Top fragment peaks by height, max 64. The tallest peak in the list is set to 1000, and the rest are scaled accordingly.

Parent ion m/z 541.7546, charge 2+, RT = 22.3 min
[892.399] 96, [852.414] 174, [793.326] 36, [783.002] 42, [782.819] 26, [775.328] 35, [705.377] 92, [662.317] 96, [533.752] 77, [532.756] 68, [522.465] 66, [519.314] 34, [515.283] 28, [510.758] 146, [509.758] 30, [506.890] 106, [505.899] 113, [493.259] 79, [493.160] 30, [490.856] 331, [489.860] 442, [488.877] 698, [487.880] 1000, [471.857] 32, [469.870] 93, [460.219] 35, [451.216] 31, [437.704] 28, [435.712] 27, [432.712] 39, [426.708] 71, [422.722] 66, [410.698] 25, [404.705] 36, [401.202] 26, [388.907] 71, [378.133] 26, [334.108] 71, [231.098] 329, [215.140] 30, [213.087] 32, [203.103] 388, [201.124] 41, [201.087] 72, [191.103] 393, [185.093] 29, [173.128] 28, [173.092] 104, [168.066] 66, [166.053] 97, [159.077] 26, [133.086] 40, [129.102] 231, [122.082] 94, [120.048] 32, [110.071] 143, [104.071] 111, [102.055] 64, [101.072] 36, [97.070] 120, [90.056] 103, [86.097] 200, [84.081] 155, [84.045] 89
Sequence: TEM[Oxidation]DAKTVTA, very high, 99%
Mods: oxidation on M3; Monoisotopic mass: 1081.4961 Da; Precursor mass error: -1.4 ppm; Organism: Homo sapiens; Residues whose order the peaks leave open: T1-E2, K6-V8
Fragment matches: 84.045 is imm E-H2O | 84.081 is imm K-NH3 | 90.056 is y(1) | 102.055 is imm E | 173.092 is y(2)-H2O | 191.103 is y(2) | 203.103 is a(2) | 213.087 is b(2)-H2O | 231.098 is b(2) | 334.108 is M[Oxidation]DA internal | 378.133 is b(3) | 426.708 is y(8)^2 | 437.704 is b(8)-H2O^2 | 493.160 is b(4) | 509.758 is prec-CH4SO^2 | 519.314 is y(5) | 532.756 is prec-H2O^2 | 705.377 is y(7) | 775.328 is b(7)-H2O | 852.414 is y(8) | 892.399 is b(8)

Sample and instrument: Sample source (organism): Homo sapiens. The workflow contained no protease digestion step. Measured on Q Exactive (HCD).